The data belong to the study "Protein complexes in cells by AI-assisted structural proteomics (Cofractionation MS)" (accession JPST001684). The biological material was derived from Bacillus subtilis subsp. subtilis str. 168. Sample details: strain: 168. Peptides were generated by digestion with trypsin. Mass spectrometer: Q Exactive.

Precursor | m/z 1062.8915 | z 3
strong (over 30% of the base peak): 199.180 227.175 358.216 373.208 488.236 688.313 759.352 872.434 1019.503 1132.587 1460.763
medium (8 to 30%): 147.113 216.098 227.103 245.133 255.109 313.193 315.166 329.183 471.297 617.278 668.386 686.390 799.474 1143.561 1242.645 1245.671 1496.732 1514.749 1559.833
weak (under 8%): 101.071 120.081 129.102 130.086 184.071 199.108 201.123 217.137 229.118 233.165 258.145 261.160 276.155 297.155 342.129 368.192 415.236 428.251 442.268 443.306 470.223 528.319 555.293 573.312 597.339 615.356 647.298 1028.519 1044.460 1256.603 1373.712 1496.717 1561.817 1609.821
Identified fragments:
147.113,y1
276.155,y2
373.208,y3
488.236,y4
617.278,y5
688.313,y6
759.352,y7
872.434,y8
1019.503,y9
1132.587,y10
1245.671,y11
1460.763,y13
1559.833,y14
227.175,b2
358.216,b3
471.297,b4
528.319,b5
615.356,b6
686.390,b7
799.474,b8
1143.561,b11
1242.645,b12
1514.749,b15
129.102,y1-H2O
130.086,y1-NH3
258.145,y2-H2O
470.223,y4-H2O
597.339,b6-H2O
668.386,b7-H2O
1496.732,b15-H2O
1609.821,b16-H2O
199.180,a2
443.306,a4
199.108,int PE-CO
201.123,int SI
216.098,int SQ
217.137,int IM-CO
227.103,int PE
229.118,int ID
233.165,int LF-CO
245.133,int IM
261.160,int LF
297.155,int NSI-H2O
315.166,int NSI
329.183,int SQL
342.129,int EDP
415.236,int IMLG
428.251,int IVSQ
442.268,int SQLL
101.071,Imm-Q
120.081,Imm-F
Suggested sequence: IIMLGSAIDDNVANSIVSQLLFLAAEDPEK
Confidence: 99%
Mods: none
Theoretical neutral mass: 3185.6530 Da
Error: -0.1 ppm
Share of listed intensity explained: 93%
Backbone bonds with an ion: 23 of 29
Protein's organism: Bacillus subtilis
Stretches of unproven order: D9-N11, A13-S15, S18-Q19